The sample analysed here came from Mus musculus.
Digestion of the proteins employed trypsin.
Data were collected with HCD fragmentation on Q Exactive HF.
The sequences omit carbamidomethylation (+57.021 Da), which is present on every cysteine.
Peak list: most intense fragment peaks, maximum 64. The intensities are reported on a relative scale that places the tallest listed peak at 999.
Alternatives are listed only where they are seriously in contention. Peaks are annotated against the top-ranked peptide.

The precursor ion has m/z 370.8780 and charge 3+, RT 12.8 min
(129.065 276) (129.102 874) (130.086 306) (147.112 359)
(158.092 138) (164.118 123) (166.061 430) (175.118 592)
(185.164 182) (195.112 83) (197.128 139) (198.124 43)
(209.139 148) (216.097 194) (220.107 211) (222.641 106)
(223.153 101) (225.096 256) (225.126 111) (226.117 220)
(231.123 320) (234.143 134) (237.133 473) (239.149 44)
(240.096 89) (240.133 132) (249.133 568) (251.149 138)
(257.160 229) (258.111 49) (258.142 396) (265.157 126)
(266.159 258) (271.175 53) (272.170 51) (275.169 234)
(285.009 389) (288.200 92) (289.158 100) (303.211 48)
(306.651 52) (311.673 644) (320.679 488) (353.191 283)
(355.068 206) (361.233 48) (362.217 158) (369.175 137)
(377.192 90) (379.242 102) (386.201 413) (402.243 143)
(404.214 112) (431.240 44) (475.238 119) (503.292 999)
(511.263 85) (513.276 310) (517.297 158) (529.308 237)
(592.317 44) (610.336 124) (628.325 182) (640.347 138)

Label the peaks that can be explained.
147.112 y1 +K, 275.169 y2 +Q, 404.214 y3 +E, 517.297 y4 +L, 266.159 b2 +KH, 379.242 b3 +I, 129.102 y1-H2O, 130.086 y1-NH3, 257.160 y2-H2O, 258.142 y2-NH3, 386.201 y3-H2O, 628.325 y5-NH3, 249.133 b2-NH3, 361.233 b3-H2O, 362.217 b3-NH3, 225.126 b4-NH3(2+), 289.158 b5-NH3(2+)

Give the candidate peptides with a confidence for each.
KHISQLEQK
Chance of being right: 0.99

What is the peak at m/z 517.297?
m/z 517.297 is due to y4, that is, the last 4 residues (LEQK), charge 1+.